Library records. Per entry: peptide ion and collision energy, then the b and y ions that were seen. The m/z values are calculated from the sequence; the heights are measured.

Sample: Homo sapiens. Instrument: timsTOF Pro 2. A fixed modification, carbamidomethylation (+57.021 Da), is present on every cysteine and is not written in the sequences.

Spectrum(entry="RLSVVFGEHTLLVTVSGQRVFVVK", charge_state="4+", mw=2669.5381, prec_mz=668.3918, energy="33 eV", data=[(246.181, 153, "y2"), (456.293, 213, "b4"), (492.318, 514, "y4"), (510.303, 321, "y9++"), (513.280, 610, "b9++"), (555.361, 201, "b5"), (559.838, 369, "y10++"), (563.804, 908, "b10++"), (610.362, 217, "y11++"), (620.346, 470, "b11++"), (659.896, 406, "y12++"), (676.888, 711, "b12++"), (702.430, 446, "b6"), (716.438, 646, "y13++"), (726.422, 530, "b13++"), (747.488, 265, "y6"), (759.451, 225, "b7"), (772.980, 1000, "y14++"), (776.946, 382, "b14++"), (823.504, 337, "y15++"), (826.480, 590, "b15++"), (869.996, 237, "b16++"), (888.494, 610, "b8"), (892.033, 402, "y16++"), (932.568, 217, "y8"), (985.065, 265, "y18++"), (1019.600, 177, "y9"), (1025.553, 76, "b9"), (1040.587, 402, "b19++"), (1126.600, 120, "b10"), (1163.655, 321, "b21++"), (1201.184, 301, "y22++"), (1213.189, 442, "b22++"), (1219.716, 361, "y11"), (1318.784, 181, "y12")])

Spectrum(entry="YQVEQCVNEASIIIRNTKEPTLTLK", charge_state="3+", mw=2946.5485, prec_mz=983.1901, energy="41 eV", data=[(292.129, 396, "b2"), (520.240, 324, "b4"), (907.398, 496, "b7"), (929.567, 863, "y8"), (964.065, 834, "y17++"), (1010.002, 734, "b17++"), (1070.620, 425, "y19++"), (1214.665, 871, "y21++"), (1221.521, 496, "b10"), (1279.186, 554, "y22++"), (1328.721, 1000, "y23++")])

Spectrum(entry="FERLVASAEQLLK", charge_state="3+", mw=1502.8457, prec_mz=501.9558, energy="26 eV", data=[(273.655, 575, "b4++"), (358.708, 584, "b6++"), (373.281, 227, "y3"), (433.219, 266, "b3"), (501.340, 507, "y4"), (546.303, 150, "b4"), (566.293, 367, "b10++"), (614.375, 488, "y11++"), (622.835, 343, "b11++"), (630.382, 725, "y5"), (645.372, 526, "b5"), (678.896, 420, "y12++"), (701.419, 749, "y6"), (716.409, 488, "b6"), (788.451, 1000, "y7"), (803.441, 256, "b7"), (859.488, 304, "y8"), (874.478, 227, "b8"), (958.557, 295, "y9"), (1244.663, 184, "b11")])

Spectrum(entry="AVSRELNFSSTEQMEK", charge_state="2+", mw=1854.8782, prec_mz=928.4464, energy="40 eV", data=[(407.196, 542, "y3"), (543.289, 1000, "b5"), (765.345, 767, "y6"), (917.484, 534, "b8"), (1004.516, 737, "b9"), (1192.596, 459, "b11"), (1321.638, 519, "b12"), (1449.697, 722, "b13")])